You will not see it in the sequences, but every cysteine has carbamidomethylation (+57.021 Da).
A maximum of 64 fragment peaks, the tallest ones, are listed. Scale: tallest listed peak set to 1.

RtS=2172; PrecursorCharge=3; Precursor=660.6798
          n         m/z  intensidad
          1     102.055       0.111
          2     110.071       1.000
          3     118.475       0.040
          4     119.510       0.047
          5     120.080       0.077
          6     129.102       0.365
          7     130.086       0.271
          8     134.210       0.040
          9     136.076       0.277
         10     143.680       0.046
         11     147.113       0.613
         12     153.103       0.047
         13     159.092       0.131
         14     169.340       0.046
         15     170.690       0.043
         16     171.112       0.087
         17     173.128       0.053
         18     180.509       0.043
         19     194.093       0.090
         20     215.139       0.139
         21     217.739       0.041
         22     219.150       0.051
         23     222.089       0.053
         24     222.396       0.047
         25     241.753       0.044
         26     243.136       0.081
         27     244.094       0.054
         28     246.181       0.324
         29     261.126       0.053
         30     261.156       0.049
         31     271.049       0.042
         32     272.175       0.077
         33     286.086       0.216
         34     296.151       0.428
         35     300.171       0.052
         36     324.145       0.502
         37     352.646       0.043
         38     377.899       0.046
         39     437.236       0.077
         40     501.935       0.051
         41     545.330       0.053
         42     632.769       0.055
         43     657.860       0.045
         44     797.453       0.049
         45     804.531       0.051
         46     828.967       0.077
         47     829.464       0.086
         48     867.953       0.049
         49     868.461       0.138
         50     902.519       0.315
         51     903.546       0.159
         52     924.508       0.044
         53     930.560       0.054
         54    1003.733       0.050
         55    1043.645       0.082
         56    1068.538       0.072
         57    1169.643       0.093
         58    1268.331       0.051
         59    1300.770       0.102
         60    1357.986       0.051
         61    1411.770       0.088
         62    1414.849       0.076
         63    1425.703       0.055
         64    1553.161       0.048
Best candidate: HWLENGAEIQRTGLEVK
Estimated confidence: probable, 90%
Close rivals: none in contention
Modified residues: none | Formula: C87H138N26O27 | Bond coverage: 4 of 16 | Order not fixed by the main ion series: H1-W2, L3-T12, G13-E15
Explained peaks:
| m/z | ion |
|---|---|
| 102.06 | immonium E |
| 110.07 | immonium H |
| 129.10 | y(1)-H2O |
| 130.09 | y(1)-NH3 |
| 147.11 | y(1) |
| 159.09 | immonium W |
| 171.11 | internal GL |
| 215.14 | internal LE-CO |
| 243.14 | internal LE |
| 244.09 | internal EN |
| 246.18 | y(2) |
| 272.18 | internal WL-CO |
| 296.15 | a(2) |
| 300.17 | internal WL |
| 324.15 | b(2) |
| 545.33 | y(5) |

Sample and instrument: The biological source of the sample is Homo sapiens. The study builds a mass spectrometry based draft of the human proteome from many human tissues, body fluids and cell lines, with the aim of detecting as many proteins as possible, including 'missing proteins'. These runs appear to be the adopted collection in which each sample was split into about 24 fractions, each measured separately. Protein cleavage by trypsin. Precursor fragmentation: HCD.